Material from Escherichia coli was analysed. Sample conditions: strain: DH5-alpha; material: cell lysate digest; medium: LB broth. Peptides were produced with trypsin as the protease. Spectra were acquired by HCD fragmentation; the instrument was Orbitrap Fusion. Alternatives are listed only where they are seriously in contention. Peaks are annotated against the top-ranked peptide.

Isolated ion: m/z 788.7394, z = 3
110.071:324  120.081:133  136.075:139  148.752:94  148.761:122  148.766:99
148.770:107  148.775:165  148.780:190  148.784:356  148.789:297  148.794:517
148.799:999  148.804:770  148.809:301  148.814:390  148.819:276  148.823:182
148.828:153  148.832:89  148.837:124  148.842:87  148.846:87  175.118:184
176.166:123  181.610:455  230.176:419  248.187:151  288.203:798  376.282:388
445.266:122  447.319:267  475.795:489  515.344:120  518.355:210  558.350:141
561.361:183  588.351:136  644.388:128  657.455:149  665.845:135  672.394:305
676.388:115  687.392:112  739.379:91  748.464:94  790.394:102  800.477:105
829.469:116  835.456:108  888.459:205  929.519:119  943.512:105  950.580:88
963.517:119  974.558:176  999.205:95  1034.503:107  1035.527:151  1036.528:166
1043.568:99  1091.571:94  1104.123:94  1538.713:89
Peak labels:
mz,ion
175.118,y(1) +R
288.203,y(2) +I
888.459,y(8)
1035.527,y(9) +F
445.266,b(2) +[TMT6plex]-TN
558.350,b(3) +L
672.394,b(4) +N
835.456,b(5) +Y
963.517,b(6) +Q
1091.571,b(7) +Q
110.071,immonium H
120.081,immonium F
136.075,immonium Y
1036.528,y(9) 13C
Peptide call: [TMT6plex]-TNLNYQQTHFVMSAPDIR
Confidence in the match: 0.99
PTMs: a TMT 6/10/11-plex tag on the N-terminus; Elemental formula: C101[13C]4H163N28[15N]O31S; Mass error: +2.9 ppm; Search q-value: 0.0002